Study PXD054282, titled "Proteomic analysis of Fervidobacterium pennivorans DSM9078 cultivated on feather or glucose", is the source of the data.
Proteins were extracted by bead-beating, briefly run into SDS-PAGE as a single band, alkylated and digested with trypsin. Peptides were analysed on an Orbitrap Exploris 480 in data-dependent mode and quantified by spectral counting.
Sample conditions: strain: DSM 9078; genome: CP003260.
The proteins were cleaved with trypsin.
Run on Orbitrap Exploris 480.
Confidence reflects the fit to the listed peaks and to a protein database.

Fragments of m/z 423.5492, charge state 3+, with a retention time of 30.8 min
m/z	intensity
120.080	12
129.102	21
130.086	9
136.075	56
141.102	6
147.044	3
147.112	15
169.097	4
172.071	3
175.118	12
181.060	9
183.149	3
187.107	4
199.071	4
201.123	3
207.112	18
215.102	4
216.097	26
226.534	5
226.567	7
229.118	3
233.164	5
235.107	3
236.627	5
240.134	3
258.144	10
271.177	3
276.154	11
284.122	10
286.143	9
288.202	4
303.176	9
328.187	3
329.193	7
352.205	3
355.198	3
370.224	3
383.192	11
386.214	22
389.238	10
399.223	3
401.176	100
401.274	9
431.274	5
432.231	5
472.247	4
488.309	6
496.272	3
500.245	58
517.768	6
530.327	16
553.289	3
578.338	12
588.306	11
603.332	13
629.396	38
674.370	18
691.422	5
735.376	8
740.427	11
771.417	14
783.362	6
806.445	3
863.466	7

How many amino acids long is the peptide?
Residues: 12.

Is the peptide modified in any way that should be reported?
Modifications to report: none.

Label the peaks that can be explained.
175.118: y1 +R
303.176: y3 +GA
431.274: y4 +K
578.338: y5 +F
691.422: y6 +I
806.445: y7 +D
863.466: y8 +G
517.768: y10^2 +GN
553.289: y11^2 +A
235.107: b2 +YA
207.112: a2
120.080: imm F
136.075: imm Y

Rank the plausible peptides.
- YAGNGDIFKGAR | 99%

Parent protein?
Fructose-1,6-bisphosphate aldolase, class II (Ferpe_0489, H9UAT4), residues 55 to 66.